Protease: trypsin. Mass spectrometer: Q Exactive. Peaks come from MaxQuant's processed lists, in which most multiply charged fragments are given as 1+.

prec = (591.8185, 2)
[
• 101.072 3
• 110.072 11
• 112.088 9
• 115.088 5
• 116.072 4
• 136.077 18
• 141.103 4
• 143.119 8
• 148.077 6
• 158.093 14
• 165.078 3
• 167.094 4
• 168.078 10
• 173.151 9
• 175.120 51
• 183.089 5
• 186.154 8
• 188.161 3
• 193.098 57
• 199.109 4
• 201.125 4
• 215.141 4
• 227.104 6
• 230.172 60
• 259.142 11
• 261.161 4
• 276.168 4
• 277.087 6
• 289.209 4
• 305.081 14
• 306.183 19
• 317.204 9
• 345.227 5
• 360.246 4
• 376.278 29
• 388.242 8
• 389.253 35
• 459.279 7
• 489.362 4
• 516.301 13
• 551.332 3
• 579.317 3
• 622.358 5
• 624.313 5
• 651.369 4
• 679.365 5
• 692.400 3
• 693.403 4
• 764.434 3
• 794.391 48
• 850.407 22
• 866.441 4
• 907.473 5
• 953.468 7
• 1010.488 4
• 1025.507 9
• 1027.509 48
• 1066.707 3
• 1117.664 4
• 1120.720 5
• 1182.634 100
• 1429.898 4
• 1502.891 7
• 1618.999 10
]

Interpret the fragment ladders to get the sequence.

The precursor is at m/z 591.8185, its charge is 2+, and its neutral mass is 1181.622 Da.

y series, reading in from the C-terminus, initial value water plus a proton (19.018):
y1 175.120: +156.102 = R
y2 276.168: +101.048 = T
y3 389.253: +113.085 = L/I
y? 866.441: +477.188 = an unassigned stretch
Interval from the last y ion to the full peptide (MH+): 316.19 = S with the terminal +229.16

Series: b; read from: N-terminus; start: a proton (1.007):
b1 317.204: +316.197 = S with the terminal +229.16
b2 388.242: +71.038 = A
b3 459.279: +71.037 = A
b4 516.301: +57.022 = G
b5 679.365: +163.064 = Y
b6 794.391: +115.026 = D
b7 907.473: +113.082 = L/I
MH+ minus water minus the last b ion: 257.15 = a gap that could be R + T

So the match is [+229.1629]-SAAGYDLTR, and its mass works out to 1181.624 Da. The steps do not tell L from I, so the letters chosen there are not shown by the ladders.

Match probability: 99%
Fragment assignments: 112.09 -> R-NH3 immonium, 136.08 -> Y immonium, 158.09 -> y1-NH3, 175.12 -> y1, 230.17 -> whole tag, 259.14 -> y2-NH3, 276.17 -> y2, 289.21 -> a1, 317.20 -> b1, 360.25 -> a2, 388.24 -> b2, 389.25 -> y3, 459.28 -> b3, 516.30 -> b4, 651.37 -> a5, 679.37 -> b5, 794.39 -> b6, 866.44 -> y8, 907.47 -> b7, 1182.63 -> precursor